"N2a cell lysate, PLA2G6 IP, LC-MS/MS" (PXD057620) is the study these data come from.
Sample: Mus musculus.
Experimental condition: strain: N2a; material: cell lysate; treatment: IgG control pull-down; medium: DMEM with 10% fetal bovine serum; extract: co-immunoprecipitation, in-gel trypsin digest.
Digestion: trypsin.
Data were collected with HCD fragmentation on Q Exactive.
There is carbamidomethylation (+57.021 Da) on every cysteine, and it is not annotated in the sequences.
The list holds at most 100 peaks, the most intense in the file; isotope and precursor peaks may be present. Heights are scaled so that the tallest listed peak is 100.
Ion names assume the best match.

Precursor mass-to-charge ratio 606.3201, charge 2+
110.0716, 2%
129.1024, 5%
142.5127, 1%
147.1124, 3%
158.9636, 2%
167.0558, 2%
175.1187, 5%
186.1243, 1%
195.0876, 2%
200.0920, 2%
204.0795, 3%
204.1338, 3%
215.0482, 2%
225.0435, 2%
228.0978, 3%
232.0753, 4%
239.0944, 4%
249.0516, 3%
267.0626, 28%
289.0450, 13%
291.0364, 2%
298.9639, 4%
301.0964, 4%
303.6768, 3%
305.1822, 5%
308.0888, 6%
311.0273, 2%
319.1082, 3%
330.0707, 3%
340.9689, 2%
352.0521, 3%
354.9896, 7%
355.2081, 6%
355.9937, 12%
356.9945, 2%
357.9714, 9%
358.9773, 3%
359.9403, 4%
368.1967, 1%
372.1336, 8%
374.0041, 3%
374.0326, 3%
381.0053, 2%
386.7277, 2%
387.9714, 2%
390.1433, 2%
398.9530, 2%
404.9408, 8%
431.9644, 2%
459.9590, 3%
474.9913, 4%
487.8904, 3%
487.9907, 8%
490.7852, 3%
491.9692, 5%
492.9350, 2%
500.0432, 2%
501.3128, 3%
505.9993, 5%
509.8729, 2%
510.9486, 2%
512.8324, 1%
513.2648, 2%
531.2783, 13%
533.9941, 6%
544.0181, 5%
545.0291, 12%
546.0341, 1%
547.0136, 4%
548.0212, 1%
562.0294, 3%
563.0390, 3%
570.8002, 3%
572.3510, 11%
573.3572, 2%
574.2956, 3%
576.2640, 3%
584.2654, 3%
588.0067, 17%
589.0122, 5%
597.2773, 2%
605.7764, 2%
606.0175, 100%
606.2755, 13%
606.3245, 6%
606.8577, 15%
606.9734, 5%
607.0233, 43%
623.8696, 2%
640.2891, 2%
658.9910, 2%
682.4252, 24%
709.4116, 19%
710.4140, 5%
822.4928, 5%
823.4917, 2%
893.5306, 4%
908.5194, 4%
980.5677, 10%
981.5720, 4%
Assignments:
175.1187 → y1 +R
501.3128 → y4 +VNL
572.3510 → y5 +A
709.4116 → y6 +H
355.2081 → y6++
822.4928 → y7 +I
893.5306 → y8 +A
980.5677 → y9 +S
490.7852 → y9++
570.8002 → y10++ +C
232.0753 → b2 +AC
319.1082 → b3 +S
390.1433 → b4 +A
640.2891 → b6 +IH
301.0964 → b3-H2O
372.1336 → b4-H2O
204.0795 → a2
110.0716 → imm. H
573.3572 → y5 iso1
710.4140 → y6 iso1
823.4917 → y7 iso1
981.5720 → y9 iso1
Candidates:
1. ACSAIHAVNLR | secure
Modified residues: only the fixed ones
Elemental formula: C50H86N18O15S
Calculated monoisotopic mass: 1210.6241 Da
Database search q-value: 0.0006
Taxon: Mus musculus
Residues the ladder does not order: V8-L10
Looks chimeric with: RVVIVDPETGK, 2+, precursor 606.85. Ions: y1 147.1124, y2 204.1338, y3 305.1822, y5 531.2783, b6 682.4252, b8 908.5194